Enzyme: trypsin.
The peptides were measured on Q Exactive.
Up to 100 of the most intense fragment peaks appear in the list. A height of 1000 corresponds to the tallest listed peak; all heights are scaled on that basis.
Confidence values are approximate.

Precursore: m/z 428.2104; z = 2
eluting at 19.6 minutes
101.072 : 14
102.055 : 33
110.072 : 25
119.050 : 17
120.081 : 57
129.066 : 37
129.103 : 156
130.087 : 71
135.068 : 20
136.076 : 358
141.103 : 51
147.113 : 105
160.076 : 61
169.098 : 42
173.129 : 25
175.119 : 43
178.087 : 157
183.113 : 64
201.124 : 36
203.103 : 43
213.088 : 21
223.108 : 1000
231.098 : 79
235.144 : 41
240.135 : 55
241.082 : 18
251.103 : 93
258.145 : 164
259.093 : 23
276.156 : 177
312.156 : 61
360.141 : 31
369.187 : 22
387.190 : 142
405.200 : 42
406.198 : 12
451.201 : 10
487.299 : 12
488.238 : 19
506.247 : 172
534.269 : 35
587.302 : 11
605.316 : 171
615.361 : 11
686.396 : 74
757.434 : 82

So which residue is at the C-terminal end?
Lysine, written K.

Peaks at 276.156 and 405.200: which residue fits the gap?
Gap of 129.044 observed, consistent with residue mass 129.043 for glutamate (E).

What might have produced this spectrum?
SYVTEEK [very strong]

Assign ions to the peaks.
- 102.055: imm E
- 129.103: y1-H2O
- 130.087: y1-NH3
- 136.076: imm Y
- 147.113: y1
- 173.129: internal-VT-CO
- 183.113: internal-VT-H2O
- 201.124: internal-VT
- 203.103: internal-TE-CO
- 213.088: internal-TE-H2O
- 223.108: a2
- 231.098: internal-TE
- 241.082: internal-EE-H2O
- 251.103: b2
- 258.145: y2-H2O
- 259.093: internal-EE
- 276.156: y2
- 360.141: internal-TEE
- 387.190: y3-H2O
- 405.200: y3
- 488.238: y4-H2O
- 506.247: y4
- 587.302: y5-H2O
- 605.316: y5